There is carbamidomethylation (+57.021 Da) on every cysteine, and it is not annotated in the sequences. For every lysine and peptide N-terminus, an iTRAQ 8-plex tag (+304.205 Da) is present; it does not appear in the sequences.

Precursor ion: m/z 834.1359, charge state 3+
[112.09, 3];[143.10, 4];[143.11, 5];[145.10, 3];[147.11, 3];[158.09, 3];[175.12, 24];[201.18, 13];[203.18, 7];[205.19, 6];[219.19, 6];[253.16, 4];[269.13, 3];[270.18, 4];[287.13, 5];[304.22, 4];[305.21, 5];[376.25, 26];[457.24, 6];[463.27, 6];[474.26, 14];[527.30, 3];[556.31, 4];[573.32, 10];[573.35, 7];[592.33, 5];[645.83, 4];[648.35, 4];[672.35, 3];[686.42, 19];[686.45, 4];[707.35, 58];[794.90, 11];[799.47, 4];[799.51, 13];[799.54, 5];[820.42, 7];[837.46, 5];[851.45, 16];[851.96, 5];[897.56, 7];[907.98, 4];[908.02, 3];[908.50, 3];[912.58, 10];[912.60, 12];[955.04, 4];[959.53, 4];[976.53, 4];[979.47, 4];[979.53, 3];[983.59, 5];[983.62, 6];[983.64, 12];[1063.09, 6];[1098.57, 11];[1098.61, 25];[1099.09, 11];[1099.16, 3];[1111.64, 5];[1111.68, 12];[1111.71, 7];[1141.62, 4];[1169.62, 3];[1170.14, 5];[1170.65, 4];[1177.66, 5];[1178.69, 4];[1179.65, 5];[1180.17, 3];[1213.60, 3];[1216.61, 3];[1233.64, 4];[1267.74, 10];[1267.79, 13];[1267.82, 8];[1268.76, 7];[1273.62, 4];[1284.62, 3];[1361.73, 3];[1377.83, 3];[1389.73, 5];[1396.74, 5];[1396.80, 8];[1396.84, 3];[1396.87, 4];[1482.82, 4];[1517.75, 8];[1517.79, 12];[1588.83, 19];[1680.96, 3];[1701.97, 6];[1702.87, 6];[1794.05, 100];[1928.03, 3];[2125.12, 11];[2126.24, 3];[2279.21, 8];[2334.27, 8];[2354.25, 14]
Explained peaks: y16 (1794.05), b4 (707.35), b1 (376.25), y1 (175.12), b12 (1588.83), y6 (686.42), b13^2 (851.45), y4 (474.26), y12 (1267.79), y7 (799.51), b11 (1517.79), y10 (1111.68), b12^2 (794.90), y19 (2125.12), y5 (573.32), y8 (912.58), y13 (1396.80), b5 (820.42), b2 (463.27), y4-NH3 (457.24), y9 (983.62), y19^2 (1063.09), y2-NH3 (287.13), b10 (1389.73), b3 (592.33), b8 (1233.64), b6 (976.53), LVG internal (270.18), b6-NH3 (959.53), y17^2 (955.04), y5-NH3 (556.31), b9-NH3 (1273.62), b9^2 (645.83), b14^2 (907.98), y15 (1680.96), imm R-NH3 (112.09), a10 (1361.73), y1-NH3 (158.09), b15 (1928.03), b8-NH3 (1216.61)
Ranked matches:
#1 ASEDLRQEGVQALILVGLER	99%
PTMs: only the fixed ones
Elemental formula: C101[13C]7H186N31[15N]O35
Mass error: -4.2 ppm
Intensity explained: 57%
Backbone bonds with an ion: 17 of 19
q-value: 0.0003
Protein: Collagen type VI alpha 3 chain (COL6A3, A0ABI7X184)
Location: 1759-1778
Protein's organism: Felis catus
Order taken from the database: G17-E19

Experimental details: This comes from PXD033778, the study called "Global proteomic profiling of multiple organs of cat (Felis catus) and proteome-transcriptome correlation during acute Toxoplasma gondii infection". Taxonomy: Felis catus. Digestion protease: trypsin. What were the spectra measured on? TripleTOF 5600.